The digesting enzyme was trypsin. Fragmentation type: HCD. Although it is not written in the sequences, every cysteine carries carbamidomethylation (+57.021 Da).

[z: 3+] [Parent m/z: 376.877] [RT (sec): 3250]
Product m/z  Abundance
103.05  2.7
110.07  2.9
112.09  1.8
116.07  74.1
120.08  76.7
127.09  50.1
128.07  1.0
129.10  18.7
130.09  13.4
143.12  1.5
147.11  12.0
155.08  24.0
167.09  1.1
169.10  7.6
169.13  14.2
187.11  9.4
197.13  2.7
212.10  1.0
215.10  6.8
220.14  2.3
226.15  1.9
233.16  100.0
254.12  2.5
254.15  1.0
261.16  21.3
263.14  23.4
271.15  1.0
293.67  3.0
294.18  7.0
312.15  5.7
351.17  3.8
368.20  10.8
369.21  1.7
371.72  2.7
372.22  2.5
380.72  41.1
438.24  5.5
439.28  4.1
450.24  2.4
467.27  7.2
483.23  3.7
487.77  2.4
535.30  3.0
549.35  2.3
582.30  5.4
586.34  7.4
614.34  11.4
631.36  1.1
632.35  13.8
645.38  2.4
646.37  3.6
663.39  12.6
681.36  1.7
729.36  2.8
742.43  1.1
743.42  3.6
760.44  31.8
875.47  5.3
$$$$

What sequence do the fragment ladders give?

The precursor has m/z 376.877 and charge 3+, which gives a neutral mass of 1127.609 Da.

We read the y series from the C-terminus, starting from water plus a proton (19.018):
y1 147.11: +128.09 = K
y2 294.18: +147.07 = F
y4 549.35: +255.17 = a mass that would fit R + V
y5 663.39: +114.04 = N
y6 760.44: +97.05 = P
y7 875.47: +115.03 = D
From the last y ion to the whole peptide (MH+): 253.15 = a mass that would fit P + R

b-ion ladder, read starting at the N-terminus, from a single proton (1.007):
b2 155.08: +154.07 = a mass that would fit G + P
b3 254.15: +99.07 = V

What the steps support is [154.07]VDPN[255.17]FK; they leave the rest open.

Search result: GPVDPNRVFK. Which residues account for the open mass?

The gap of 154.07 is GP, calculated 154.074.
The gap of 255.17 is RV, calculated 255.170.
Total: 1127.609 Da calculated, 1127.609 Da from the precursor.

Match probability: 0.99
Fragment ions: immonium F (120.08), a2 (127.09), y6++ (380.72), y6 (760.44), b2 (155.08), y1-H2O (129.10), y1-NH3 (130.09), y5 (663.39), y1 (147.11), internal PNRVF (614.34), internal PNR (368.20), internal VD-CO (187.11), internal PNRV (467.27), y2 (294.18), internal VD (215.10), internal PVD (312.15), y7++ (438.24), y7 (875.47), internal DPNR (483.23), y5-NH3 (646.37), y6-NH3 (743.42), y3++ (197.13), y6-NH3++ (372.22), y8++ (487.77), y4 (549.35), a3 (226.15), immonium R-NH3 (112.09), internal PN (212.10), b3 (254.15), internal NR (271.15)